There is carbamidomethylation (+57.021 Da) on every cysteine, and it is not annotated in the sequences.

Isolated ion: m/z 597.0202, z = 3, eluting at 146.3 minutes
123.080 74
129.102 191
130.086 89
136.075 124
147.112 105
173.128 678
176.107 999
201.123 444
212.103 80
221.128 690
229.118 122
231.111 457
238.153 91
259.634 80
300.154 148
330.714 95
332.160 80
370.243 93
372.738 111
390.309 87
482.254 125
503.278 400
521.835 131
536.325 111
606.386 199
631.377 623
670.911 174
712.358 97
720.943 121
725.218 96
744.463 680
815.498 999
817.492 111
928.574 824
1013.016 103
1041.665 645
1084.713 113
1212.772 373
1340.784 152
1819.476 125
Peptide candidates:
  FTTVEGILLAIKDQLK (confidence 0.99)
Mods: none | Elemental formula: C83H141N19O24 | Theoretical neutral mass: 1788.0397 Da | Explained intensity: 70% | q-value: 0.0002 | Protein: K06874 (MEDL_47506, A0A8S3TMG1) | Species: Mytilus edulis | Precursor neutral mass: 1788.039 Da | Order taken from the database: F1-V4, G6-I7, D13-L15
Ion assignments: y7 (815.498); y8 (928.574); a2 (221.128); y6 (744.463); int TV-CO (173.128); y9 (1041.665); y5 (631.377); b2-H2O (231.111); int TV (201.123); y4 (503.278); y11^2+ (606.386); y1-H2O (129.102); y12^2+ (670.911); int EGI (300.154); int VE (229.118); y6^2+ (372.738); y1 (147.112); y3-H2O (370.243); y1-NH3 (130.086); b3-H2O (332.160)

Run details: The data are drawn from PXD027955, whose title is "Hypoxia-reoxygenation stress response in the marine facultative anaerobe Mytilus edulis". Organism(s): Mytilus edulis. Sample conditions: material: digestive gland mitochondria; extract: phosphoprotein enrichment; treatment: normoxic control. Digested with trypsin. Run on Q Exactive.